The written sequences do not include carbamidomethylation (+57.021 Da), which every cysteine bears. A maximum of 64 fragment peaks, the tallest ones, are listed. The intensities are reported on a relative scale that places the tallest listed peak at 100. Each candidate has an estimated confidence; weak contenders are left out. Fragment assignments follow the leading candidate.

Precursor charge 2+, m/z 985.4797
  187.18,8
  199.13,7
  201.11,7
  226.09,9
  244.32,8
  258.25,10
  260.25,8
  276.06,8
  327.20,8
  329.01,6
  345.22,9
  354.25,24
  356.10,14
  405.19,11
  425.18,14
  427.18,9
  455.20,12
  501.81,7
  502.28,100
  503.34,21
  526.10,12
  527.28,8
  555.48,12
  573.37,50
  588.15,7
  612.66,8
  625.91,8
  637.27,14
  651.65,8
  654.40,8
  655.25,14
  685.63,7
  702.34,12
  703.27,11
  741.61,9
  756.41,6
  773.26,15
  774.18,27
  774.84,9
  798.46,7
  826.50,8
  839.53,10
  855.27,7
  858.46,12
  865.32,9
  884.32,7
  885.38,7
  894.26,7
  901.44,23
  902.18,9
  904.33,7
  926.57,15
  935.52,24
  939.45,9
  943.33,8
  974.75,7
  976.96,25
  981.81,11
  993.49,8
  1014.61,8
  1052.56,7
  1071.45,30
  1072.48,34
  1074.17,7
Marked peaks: y2 +EK 276.06, y3 +E 405.19, y4 +P 502.28, y5 +A 573.37, y6 +E 702.34, y7 +A 773.26, y8 +Q 901.44, y9 +L 1014.61, y10 +G 1071.45, b2 +TP 199.13, b3 +Q 327.20, b4 +Q 455.20, b5 +A 526.10, b6 +E 655.25, y7-NH3 756.41, y8-NH3 884.32, b6-H2O 637.27, b9-NH3 939.45, b10-NH3 1052.56, a4 427.18, y4 13C 503.34
Peptide call: TPQQAEMLGLQAEAPEEK 99%
Modified residues: none
Molecular formula: C83H136N22O31S
Monoisotopic mass: 1968.9463 Da
Protein: Zinc finger protein ZPR1 (Zpr1, Q62384)
Neutral mass: 1968.945 Da
Order taken from the database: T1-P2, M7-L8, E17-K18

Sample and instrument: The sample was obtained from Mus musculus. The study asks which proteins the TP53 target E3 ubiquitin ligase RNF144B controls during suppression of transformation. Oncogene-expressing (E1A and HRas G12V) mouse embryonic fibroblasts carrying a control shRNA against Renilla luciferase or an shRNA against Rnf144b were compared by label-free steady-state proteomics in three biological replicates each. Recorded for this sample: material: oncogene-expressing (E1A, HRas G12V) mouse embryonic fibroblasts; genotype: control shRNA (Renilla); medium: DMEM with 10% FBS. Digestion of the proteins employed trypsin. Instrument and fragmentation method: Orbitrap Eclipse, HCD. Fragment m/z values are accurate only to about 0.5.